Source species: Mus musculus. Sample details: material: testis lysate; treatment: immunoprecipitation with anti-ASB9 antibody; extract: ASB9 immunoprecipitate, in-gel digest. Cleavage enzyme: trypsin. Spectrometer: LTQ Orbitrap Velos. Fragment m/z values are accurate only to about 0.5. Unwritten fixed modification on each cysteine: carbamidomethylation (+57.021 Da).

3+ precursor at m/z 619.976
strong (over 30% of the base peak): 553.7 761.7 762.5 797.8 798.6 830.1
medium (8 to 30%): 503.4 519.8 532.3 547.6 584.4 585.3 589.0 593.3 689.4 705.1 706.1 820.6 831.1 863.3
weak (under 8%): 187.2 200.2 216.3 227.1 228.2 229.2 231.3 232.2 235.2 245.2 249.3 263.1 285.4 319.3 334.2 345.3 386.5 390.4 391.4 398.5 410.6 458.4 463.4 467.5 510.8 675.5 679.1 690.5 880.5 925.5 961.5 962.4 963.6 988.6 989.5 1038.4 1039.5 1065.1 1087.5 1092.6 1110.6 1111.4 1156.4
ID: AKHSEQDELMADISKR, probability 0.99
Mods: none
Intensity explained: 37%
Species: Mus musculus
Stretches of unproven order: A1-K2, S4-E8, A11-D12, S14-R16
Annotated peaks: y3 at 390.4; y4 at 503.4; y6 at 689.4; y6++ at 345.3; y7 at 820.6; y8++ at 467.5; y13++ at 761.7; y14++ at 830.1; y14+++ at 553.7; b8 at 925.5; b8++ at 463.4; b9 at 1038.4; b9++ at 519.8; b10++ at 585.3; y8-H2O++ at 458.4; b3-H2O at 319.3; b9-H2O++ at 510.8; y6 iso1 at 690.5